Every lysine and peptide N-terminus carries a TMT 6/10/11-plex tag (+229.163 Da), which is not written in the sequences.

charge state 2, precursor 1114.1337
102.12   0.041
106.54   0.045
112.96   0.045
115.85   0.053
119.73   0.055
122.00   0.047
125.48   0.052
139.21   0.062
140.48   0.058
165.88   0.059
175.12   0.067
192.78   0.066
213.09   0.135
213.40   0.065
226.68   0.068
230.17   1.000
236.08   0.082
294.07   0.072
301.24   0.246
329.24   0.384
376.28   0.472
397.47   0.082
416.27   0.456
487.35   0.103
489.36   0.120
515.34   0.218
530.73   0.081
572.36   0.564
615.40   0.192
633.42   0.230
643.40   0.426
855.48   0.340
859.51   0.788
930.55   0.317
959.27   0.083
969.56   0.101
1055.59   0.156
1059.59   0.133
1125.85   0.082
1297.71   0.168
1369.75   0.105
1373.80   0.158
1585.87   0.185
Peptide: VSVGAPDLSLEAPEGSIK, 0.99
PTMs: only the fixed ones
Calculated mass: 2226.2513 Da
Error: +0.7 ppm
Intensity explained: 78%
Cleavages seen: 13 of 17
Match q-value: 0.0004
Source protein: AHNAK nucleoprotein (AHNAK, A0A8C0MJ24)
Protein's organism: Canis lupus
Stretches of unproven order: P6-D7, L8-S9, P13-E14, G15-S16
Interpreted peaks: 376.28 (y1), 489.36 (y2), 633.42 (y4), 859.51 (y6), 930.55 (y7), 1059.59 (y8), 329.24 (b1), 416.27 (b2), 515.34 (b3), 572.36 (b4), 643.40 (b5), 855.48 (b7), 1055.59 (b9), 1297.71 (b11), 615.40 (y4-H2O), 301.24 (a1), 487.35 (a3), 213.09 (internal PD), 230.17 (whole tag)

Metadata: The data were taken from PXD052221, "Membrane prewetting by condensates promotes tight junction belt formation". The sample was taken from Canis lupus familiaris. The sample: strain: MDCK-II. The proteins underwent trypsin digestion. MS/MS acquired on Orbitrap Fusion Lumos.